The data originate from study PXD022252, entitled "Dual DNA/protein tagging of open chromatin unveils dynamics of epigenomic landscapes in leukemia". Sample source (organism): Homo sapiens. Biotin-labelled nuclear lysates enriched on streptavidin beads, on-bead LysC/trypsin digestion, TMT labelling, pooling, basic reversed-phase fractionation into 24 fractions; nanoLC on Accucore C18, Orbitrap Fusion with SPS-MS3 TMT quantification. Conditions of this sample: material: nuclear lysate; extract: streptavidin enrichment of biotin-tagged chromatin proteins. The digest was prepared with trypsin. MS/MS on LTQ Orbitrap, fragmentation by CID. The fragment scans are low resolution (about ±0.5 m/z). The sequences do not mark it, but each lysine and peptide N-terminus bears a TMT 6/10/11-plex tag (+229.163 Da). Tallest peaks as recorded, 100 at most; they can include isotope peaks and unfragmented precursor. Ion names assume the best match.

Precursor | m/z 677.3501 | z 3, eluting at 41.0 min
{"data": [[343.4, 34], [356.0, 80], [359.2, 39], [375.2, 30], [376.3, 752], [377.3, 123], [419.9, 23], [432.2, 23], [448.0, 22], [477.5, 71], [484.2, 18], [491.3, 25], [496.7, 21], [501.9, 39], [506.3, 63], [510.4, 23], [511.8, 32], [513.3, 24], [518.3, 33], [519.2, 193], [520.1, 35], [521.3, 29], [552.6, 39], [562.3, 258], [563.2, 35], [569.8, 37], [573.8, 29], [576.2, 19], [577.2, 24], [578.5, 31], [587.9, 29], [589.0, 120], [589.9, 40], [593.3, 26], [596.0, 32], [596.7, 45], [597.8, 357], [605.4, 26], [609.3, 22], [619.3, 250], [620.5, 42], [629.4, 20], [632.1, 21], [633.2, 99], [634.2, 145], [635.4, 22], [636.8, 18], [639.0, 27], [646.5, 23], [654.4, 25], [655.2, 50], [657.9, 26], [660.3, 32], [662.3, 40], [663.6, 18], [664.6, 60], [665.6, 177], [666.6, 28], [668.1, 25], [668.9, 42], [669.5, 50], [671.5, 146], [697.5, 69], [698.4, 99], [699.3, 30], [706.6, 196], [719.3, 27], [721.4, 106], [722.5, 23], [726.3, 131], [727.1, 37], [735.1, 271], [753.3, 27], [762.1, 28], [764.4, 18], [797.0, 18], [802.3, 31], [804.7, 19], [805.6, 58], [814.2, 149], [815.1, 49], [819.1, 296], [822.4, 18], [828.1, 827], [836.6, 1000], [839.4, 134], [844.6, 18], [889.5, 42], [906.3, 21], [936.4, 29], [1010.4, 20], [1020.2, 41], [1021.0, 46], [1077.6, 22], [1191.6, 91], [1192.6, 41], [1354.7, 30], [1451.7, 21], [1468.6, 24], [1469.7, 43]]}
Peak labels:
ion	m/z
y1	376.3
y2	562.3
y3	619.3
y5	839.4
y9++	597.8
b2	506.3
b3	634.2
b4	721.4
b5	836.6
b8	1077.6
b9	1191.6
b10	1354.7
b11++	706.6
b12	1468.6
b12++	735.1
b13++	828.1
y1-NH3	359.2
y6-NH3	936.4
y9-H2O++	589.0
b13-H2O++	819.1
b12-H2O++ or b12-NH3++	726.3
precursor-H2O+++	671.5
y1 isotope	377.3
y2 isotope	563.2
y3 isotope	620.5
b3 isotope	635.4
b4 isotope	722.5
b9 isotope	1192.6
Shortlist:
1) LYQSDPSGNYGGWK (confident, 99%)
Molecular formula: C87[13C]8H138N20[15N]2O27
Theoretical neutral mass: 2029.0311 Da
Error: -1.3 ppm
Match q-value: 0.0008
Source protein: Proteasome subunit alpha type-4 (PSMA4, P25789)
Residues: 147-160
Peptide ends: one end was not made by the enzyme
Stretches of unproven order: L1-Y2, P6-G8